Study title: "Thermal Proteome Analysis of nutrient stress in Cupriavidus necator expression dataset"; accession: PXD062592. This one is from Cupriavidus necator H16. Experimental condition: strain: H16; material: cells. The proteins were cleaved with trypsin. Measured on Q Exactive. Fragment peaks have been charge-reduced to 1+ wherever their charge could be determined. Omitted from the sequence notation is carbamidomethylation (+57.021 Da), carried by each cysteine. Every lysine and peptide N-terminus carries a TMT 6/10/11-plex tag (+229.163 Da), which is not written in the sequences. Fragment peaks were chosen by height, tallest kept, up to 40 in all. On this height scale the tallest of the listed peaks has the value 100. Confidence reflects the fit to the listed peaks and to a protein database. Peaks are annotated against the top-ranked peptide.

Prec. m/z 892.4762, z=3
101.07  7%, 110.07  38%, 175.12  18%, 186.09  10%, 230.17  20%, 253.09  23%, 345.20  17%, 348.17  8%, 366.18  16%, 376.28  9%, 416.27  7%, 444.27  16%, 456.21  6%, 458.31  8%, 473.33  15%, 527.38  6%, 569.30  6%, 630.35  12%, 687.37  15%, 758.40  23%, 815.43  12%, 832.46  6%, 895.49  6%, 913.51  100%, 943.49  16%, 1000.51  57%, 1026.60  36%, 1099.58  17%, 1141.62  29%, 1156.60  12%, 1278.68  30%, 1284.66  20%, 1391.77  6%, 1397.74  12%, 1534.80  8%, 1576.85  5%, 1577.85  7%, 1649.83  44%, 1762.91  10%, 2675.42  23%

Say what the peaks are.
ion	m/z
y1 +R	175.12
y4 +IVA	458.31
y9	913.51
y10 +I	1026.60
y11 +D	1141.62
y12 +H	1278.68
y13 +I	1391.77
y15 +GQ	1576.85
b1 +D	345.20
b2 +V	444.27
b3 +W	630.35
b4 +G	687.37
b5 +A	758.40
b6 +G	815.43
b7 +Q	943.49
b8 +G	1000.51
b9 +V	1099.58
b10 +G	1156.60
b11 +Q	1284.66
b12 +I	1397.74
b13 +H	1534.80
b14 +D	1649.83
b15 +I	1762.91
a2	416.27
p	2675.42
GQ internal	186.09
HD internal	253.09
IHD internal	366.18
PTAGE internal	456.21
PTAGEI internal	569.30
imm Q	101.07
imm H	110.07
tag ion	230.17
y15 13C	1577.85

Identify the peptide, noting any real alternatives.
#1 DVWGAGQGVGQIHDIPTAGEIVAR (confidence 99%)

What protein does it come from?
Nitronate monooxygenase (nppD, Q0KEX7), residues 286 to 309.